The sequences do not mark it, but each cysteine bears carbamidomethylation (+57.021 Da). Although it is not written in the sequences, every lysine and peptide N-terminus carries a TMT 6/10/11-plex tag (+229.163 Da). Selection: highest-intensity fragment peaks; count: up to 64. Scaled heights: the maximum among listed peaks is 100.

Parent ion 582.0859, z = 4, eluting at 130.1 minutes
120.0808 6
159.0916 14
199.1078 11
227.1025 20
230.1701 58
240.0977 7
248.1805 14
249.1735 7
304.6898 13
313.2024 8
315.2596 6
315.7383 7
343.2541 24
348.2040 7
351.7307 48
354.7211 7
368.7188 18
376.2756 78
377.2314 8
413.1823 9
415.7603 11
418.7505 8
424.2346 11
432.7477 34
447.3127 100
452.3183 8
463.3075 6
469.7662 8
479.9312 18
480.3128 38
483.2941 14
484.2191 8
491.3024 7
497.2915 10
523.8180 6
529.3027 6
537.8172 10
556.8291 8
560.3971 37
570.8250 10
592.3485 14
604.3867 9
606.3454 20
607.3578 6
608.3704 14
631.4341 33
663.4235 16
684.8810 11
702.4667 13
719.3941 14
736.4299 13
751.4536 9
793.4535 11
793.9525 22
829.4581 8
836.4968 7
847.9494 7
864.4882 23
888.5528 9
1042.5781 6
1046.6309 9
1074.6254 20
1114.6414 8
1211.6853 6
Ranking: {"LHQQQPLHPEWAALAK": "99%"}
Mods: only the fixed ones | Elemental formula: C102[13C]8H171N27[15N]2O26 | Error: -0.6 ppm | Matched intensity: 70% | Bond coverage: 13 of 15 | Source protein: Methylmalonyl-CoA mutase, mitochondrial (MMUT, P22033) | Protein positions: 33-48 | Organism: Homo sapiens | Specificity: one end was not made by the enzyme
Annotation: imm. W 159.09; int PE-CO 199.11; int PE 227.10; intact tag 230.17; b3++ 304.69; a1 315.26; b1 343.25; int PLH 348.20; b4++ 368.72; y1 376.28; int PEW 413.18; b5-NH3++ 424.23; b5++ 432.75; y2 447.31; a2 452.32; b10+++ 479.93; b2 480.31; int PEWA 484.22; b7-NH3++ 529.30; b7++ 537.82; y3 560.40; b8++ 606.35; b3 608.37; y4 631.43; y5 702.47; b10++ 719.39; b4 736.43; a5 836.50; b12++ 847.95; b5 864.49; y6 888.55; a7 1046.63; b7 1074.63; y8 1114.64; b8 1211.69

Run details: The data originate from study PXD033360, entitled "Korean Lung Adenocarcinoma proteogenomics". Sample source (organism): Homo sapiens. Conditions of this sample: material: lung tissue; clinical group: never-smoker lung adenocarcinoma without EGFR or ALK alteration; extract: tryptic peptides, high-pH reversed-phase fraction, global proteome; fraction: 9. Proteins were subjected to digestion with trypsin. Measured on Q Exactive (HCD).